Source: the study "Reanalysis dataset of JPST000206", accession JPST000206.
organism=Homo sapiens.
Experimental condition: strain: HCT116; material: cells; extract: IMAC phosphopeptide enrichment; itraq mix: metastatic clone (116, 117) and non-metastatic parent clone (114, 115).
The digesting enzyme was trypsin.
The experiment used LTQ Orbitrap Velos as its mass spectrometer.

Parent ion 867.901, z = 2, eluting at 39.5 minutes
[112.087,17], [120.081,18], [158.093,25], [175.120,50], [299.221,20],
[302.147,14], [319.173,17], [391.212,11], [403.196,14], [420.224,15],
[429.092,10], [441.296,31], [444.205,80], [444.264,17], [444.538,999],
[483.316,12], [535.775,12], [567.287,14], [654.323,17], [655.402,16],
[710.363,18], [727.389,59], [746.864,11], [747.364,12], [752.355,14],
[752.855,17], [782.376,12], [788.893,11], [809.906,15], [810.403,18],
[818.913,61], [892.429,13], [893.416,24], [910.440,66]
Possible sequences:
- (+144.10)-S(+79.97)LREDQQSFTGSR	confident
Calculated monoisotopic mass: 1733.7856 Da
Explained intensity: 26%
Bonds covered: 7 of 12
Protein: Linker for activation of T-cells family member 2 (LAT2, Q9GZY6)
Taxon: Homo sapiens
Measured neutral mass: 1733.787 Da
Order not fixed by the main ion series: S1-D5, G11-S12
Matched peaks:
112.09 Imm-R-NH3
120.08 Imm-F
158.09 y1-NH3+
175.12 y1+
302.15 y3-NH3+
319.17 y3+
403.20 y4-NH3+
420.22 y4+
483.32 b3-H3PO4+
535.78 b8-H3PO4++
567.29 y5+
654.32 y6+
727.39 b5-H3PO4+
782.38 y7+
818.91 prec-H3PO4++
892.43 y8-H2O+
893.42 y8-NH3+
910.44 y8+